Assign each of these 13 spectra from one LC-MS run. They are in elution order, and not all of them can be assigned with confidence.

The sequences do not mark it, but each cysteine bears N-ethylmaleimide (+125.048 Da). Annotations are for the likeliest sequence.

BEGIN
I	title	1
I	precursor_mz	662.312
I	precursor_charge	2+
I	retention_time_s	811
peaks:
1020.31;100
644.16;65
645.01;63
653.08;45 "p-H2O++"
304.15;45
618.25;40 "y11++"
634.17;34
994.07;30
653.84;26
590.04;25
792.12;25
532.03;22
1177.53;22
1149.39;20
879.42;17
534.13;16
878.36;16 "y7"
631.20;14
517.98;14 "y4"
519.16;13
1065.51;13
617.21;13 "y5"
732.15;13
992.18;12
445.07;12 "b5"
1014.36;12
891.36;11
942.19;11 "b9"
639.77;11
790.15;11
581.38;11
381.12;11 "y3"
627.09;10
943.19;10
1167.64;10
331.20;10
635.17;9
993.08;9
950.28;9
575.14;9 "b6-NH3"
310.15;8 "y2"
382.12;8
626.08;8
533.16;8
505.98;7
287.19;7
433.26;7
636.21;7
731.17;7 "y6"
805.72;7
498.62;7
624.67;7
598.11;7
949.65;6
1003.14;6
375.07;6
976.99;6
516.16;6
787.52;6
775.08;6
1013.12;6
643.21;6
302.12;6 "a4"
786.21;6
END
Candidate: SGNADFNVHAYK as its M+1 isotope (98%)

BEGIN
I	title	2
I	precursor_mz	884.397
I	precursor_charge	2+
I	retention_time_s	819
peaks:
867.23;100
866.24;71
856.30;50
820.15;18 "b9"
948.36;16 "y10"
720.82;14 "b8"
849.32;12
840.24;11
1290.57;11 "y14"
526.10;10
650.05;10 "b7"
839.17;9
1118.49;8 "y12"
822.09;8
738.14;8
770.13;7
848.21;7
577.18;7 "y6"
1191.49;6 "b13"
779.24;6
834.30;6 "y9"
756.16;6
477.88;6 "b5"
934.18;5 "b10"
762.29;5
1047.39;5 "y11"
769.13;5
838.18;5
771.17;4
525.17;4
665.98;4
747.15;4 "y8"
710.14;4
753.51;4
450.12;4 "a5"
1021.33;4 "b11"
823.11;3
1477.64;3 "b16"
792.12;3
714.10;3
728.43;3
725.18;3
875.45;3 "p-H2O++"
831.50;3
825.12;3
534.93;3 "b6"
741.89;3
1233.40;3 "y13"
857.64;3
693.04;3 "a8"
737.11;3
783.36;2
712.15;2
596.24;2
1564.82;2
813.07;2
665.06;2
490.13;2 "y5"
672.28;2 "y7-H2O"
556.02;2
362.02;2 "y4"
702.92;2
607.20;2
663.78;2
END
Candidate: EN(-17.03)GGHGDAVNSGLSQASGK (70%) or something else (30%)

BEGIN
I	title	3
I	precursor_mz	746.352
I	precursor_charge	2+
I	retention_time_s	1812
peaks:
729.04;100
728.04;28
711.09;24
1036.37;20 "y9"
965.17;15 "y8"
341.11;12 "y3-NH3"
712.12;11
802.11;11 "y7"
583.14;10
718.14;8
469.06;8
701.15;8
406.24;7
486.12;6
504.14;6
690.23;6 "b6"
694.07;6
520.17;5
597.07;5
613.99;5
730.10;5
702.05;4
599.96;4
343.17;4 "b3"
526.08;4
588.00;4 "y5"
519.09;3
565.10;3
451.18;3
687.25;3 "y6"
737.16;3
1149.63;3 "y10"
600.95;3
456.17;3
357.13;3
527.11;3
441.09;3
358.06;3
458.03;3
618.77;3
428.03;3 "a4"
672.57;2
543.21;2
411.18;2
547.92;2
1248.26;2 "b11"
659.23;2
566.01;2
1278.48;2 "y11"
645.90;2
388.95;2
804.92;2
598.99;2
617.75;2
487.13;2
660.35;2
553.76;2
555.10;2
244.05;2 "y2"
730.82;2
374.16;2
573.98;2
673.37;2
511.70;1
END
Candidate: VNEIAYDVDN(+0.98)NPK (85%) or VNEIAYDVDNN(+0.98)PK (10%)
Localization is not certain.

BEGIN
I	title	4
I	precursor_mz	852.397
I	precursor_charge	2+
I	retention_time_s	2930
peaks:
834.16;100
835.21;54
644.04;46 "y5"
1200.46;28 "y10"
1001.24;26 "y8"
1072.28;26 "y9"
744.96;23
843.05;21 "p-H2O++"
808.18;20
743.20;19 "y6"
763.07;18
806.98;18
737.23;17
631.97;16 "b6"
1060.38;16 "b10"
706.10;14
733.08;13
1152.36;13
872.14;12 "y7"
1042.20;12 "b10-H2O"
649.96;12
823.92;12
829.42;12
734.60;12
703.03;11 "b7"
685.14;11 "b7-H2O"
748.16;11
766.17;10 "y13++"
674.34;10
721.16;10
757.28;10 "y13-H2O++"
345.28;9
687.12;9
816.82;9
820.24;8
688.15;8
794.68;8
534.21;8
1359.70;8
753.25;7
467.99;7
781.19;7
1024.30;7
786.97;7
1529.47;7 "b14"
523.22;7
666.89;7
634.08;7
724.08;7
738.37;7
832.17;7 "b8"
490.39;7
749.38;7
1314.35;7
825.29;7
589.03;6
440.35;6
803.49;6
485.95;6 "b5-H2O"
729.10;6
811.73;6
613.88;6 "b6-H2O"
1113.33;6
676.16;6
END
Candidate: TATTEQAQ(+0.98)EVCAGIR (99%)

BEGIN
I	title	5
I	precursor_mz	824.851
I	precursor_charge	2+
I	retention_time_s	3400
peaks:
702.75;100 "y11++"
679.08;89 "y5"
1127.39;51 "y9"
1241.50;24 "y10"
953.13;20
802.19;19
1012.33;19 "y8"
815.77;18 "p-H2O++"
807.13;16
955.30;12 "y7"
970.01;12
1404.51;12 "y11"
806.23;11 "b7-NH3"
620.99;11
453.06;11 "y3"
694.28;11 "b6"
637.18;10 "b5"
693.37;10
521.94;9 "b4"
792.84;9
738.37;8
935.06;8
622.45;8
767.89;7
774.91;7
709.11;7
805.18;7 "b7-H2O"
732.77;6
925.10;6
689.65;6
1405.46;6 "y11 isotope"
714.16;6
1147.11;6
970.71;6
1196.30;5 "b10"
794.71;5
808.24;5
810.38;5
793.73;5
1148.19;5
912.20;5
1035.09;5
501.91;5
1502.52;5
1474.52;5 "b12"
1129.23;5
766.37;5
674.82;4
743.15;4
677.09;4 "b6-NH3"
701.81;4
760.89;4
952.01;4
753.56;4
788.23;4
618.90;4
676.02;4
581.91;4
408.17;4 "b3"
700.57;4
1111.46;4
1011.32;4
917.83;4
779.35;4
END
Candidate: LMYNN(+0.98)GEFPEYDR (98%)

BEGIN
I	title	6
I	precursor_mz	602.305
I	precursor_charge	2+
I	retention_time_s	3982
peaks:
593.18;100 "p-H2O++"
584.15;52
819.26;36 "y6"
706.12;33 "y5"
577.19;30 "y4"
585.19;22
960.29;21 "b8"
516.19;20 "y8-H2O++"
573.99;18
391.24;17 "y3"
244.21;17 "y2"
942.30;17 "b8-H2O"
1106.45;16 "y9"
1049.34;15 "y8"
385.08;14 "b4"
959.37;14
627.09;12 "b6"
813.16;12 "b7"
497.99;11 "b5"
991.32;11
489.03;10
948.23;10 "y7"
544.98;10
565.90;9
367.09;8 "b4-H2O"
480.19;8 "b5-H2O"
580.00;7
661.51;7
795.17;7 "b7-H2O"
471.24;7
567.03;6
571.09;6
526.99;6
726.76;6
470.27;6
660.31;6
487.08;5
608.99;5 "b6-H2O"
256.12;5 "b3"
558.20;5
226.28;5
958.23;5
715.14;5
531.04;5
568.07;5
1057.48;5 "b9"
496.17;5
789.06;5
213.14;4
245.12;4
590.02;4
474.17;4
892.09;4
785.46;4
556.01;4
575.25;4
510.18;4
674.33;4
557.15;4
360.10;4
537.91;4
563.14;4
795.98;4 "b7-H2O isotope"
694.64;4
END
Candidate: PGTELEWFPK (99%)

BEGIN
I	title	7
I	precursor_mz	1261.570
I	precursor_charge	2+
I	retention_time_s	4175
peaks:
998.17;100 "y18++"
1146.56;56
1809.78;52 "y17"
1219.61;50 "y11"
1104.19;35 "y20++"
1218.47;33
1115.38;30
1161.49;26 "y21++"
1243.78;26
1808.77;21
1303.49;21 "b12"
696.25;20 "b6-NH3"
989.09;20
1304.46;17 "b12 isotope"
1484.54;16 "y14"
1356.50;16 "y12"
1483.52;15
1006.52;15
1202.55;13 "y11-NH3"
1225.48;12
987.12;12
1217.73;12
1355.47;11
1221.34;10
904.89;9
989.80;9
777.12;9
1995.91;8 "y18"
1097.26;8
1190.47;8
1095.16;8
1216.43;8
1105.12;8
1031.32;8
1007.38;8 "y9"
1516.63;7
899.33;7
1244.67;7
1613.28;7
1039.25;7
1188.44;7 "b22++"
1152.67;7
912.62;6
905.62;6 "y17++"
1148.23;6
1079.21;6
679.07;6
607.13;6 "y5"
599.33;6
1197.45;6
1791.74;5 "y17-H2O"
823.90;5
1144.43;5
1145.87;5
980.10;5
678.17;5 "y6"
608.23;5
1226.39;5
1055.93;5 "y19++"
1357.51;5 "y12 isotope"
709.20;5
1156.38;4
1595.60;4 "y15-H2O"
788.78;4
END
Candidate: AENPDWPVEGAHPDLTN(+0.98)AEEMAK (70%) or AENPDWPVEGAHPDLTNAEEMAK as its M+1 isotope (20%)
The 1 Da shift has two readings: isotope or deamidation.

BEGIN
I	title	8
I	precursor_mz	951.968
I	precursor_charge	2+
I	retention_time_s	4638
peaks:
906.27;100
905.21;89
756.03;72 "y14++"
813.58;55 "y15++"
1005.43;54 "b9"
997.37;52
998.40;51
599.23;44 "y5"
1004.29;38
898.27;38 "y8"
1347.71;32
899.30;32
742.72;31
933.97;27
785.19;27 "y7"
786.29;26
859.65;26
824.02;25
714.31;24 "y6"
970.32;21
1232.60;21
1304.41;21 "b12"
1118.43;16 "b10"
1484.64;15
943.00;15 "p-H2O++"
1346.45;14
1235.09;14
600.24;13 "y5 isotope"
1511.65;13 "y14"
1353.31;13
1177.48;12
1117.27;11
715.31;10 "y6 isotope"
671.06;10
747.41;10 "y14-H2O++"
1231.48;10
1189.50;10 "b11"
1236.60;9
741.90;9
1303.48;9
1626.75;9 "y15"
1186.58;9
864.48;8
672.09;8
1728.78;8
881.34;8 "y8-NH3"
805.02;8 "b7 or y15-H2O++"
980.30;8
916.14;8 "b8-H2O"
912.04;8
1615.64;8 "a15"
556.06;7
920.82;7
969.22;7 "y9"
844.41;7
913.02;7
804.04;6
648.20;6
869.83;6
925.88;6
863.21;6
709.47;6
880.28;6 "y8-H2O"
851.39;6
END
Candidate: YIDPNN(+0.98)SEALADPELLK (25%) or YIDPN(+0.98)NSEALADPELLK (25%) or something else (50%)
Localization is not certain.

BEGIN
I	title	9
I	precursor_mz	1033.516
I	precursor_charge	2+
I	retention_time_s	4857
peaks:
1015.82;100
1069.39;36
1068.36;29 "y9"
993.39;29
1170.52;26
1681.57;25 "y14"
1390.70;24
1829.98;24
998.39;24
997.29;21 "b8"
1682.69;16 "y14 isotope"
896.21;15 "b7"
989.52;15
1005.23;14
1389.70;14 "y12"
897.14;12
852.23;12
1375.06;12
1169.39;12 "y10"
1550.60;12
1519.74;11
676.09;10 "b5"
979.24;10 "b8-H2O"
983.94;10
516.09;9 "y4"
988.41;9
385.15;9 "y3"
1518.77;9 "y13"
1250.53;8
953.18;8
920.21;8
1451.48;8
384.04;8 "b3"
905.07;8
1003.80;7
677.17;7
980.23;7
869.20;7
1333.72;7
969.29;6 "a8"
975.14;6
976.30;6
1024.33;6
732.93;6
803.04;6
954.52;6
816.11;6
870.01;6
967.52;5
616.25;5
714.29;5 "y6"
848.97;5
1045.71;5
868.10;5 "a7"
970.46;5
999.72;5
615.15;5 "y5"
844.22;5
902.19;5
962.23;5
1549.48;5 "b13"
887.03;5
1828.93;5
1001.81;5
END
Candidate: VHFYEGYTPQEVVMPIR as its M+1 isotope (65%) or VHFYEGYTPQ(+0.98)EVVMPIR (35%)
The 1 Da shift has two readings: isotope or deamidation.

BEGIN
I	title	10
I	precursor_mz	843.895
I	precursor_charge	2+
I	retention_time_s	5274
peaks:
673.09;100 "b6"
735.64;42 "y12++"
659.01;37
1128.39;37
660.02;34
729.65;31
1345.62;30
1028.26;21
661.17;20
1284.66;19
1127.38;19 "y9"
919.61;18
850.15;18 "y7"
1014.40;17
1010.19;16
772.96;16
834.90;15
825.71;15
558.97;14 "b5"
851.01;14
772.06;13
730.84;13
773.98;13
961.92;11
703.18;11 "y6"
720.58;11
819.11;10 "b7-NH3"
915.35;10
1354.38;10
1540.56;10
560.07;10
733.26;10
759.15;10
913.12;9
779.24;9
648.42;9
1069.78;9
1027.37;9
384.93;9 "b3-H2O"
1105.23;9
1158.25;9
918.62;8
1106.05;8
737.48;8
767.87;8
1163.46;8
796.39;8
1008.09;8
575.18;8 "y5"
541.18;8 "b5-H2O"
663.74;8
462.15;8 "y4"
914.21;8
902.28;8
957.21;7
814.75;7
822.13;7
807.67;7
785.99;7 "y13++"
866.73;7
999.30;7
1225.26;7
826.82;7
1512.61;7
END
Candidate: DTWGVNYFQIEGEK as its M+1 isotope (75%) or DTWGVNYFQ(+0.98)IEGEK (15%) or DTWGVN(+0.98)YFQIEGEK (10%)
The 1 Da shift has two readings: isotope or deamidation.

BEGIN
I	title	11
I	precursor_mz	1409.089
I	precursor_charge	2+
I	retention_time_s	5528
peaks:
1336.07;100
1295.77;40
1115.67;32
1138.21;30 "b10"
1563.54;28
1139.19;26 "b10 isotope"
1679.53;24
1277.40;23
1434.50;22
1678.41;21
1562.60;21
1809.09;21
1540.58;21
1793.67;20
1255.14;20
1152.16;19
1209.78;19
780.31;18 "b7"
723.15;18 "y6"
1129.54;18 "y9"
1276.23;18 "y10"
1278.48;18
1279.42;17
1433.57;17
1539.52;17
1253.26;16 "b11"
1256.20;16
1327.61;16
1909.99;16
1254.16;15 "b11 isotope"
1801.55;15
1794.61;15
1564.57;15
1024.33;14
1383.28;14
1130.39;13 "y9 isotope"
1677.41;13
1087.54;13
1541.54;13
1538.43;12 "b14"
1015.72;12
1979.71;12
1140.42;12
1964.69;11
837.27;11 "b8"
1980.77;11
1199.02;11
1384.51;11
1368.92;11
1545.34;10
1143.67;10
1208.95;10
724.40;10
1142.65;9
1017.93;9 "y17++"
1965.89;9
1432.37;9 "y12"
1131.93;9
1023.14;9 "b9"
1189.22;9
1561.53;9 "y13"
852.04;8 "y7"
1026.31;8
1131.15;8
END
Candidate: LIGDDEHGWDDEGVFNYEGGCYAK as its M+3 isotope (95%) or LIGDDEHGWDDEGVFN(+0.98)YEGGCYAK as its M+2 isotope (5%)
The 1 Da shift has two readings: isotope or deamidation.

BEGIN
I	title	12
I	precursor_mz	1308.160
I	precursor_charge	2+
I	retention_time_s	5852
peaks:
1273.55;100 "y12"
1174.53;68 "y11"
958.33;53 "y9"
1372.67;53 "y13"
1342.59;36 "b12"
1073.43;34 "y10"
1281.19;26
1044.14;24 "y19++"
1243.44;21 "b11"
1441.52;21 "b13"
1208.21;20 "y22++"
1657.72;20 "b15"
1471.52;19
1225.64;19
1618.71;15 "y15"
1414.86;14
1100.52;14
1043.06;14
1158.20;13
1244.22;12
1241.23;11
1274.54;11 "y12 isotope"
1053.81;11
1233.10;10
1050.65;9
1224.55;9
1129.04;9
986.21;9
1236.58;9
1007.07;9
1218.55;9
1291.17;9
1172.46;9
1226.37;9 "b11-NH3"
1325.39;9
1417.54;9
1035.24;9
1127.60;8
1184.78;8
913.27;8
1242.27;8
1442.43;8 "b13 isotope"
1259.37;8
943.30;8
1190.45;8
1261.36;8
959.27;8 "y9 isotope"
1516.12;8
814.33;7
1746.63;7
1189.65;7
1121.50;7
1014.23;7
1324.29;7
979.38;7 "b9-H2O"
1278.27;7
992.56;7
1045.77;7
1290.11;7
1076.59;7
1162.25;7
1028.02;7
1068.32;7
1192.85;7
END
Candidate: TVVNDPDQQFVVVTDPTTNDGILK (90%)

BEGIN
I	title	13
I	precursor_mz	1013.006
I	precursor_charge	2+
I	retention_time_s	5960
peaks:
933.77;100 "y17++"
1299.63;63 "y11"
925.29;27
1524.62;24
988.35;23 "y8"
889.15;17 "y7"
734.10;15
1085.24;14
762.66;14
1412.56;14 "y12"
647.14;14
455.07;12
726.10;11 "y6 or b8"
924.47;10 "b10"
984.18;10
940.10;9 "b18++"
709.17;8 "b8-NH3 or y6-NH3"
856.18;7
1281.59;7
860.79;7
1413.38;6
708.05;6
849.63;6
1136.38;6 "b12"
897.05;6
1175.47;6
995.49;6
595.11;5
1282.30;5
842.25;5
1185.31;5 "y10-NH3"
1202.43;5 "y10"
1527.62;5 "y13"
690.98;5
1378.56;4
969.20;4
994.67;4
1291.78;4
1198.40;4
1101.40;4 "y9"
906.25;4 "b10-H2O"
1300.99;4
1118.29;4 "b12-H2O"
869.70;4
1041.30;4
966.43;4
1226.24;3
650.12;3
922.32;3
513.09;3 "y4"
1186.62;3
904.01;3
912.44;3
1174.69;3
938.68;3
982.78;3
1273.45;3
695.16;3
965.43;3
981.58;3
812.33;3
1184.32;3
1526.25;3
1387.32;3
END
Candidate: SAPAGNDLPTIVYNVNHDK (99%)

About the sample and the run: Digestion was done with trypsin. Acquired on Orbitrap Fusion Lumos with CID. Low-resolution MS/MS; allow 0.5 m/z on fragment masses.